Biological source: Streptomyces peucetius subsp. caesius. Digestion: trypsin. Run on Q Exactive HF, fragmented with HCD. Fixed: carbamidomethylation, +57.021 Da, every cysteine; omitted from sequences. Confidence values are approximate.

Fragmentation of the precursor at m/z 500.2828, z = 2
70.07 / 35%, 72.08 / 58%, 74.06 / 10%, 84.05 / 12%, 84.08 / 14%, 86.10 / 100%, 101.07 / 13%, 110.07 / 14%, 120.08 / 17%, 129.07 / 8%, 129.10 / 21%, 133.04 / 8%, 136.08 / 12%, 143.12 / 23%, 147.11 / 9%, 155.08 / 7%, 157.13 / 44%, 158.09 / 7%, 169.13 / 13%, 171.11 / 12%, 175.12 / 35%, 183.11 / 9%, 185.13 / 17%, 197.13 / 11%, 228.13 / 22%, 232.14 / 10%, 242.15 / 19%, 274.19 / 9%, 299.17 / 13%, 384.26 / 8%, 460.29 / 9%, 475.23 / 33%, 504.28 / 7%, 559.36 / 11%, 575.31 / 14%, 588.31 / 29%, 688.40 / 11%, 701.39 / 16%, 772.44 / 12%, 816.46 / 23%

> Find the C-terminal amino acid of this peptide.
R, that is, arginine.

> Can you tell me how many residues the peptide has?
11 residues long.

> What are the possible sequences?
{"AGVALLGGEGR": "confident"}

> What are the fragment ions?
immonium V = 72.08 | immonium E-18 = 84.05 | immonium L/I = 86.10 | a2 = 101.07 | b2 = 129.07 | internal VA-28 = 143.12 | internal AL-28 = 157.13 | y1-17 = 158.09 | internal VA = 171.11 | y1 = 175.12 | internal AL = 185.13 | b3 = 228.13 | y2 = 232.14 | b4 = 299.17 | y5 = 475.23 | y6 = 588.31 | y7 = 701.39 | y8 = 772.44

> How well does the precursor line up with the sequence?
From the calculated m/z, 500.2827, an error of +0.2 ppm follows.

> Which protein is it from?
Alkaline phosphatase family protein (OGH68_27930, A0ABY6ID42), residues 289 to 299.

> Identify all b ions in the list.
b2, b3 and b4.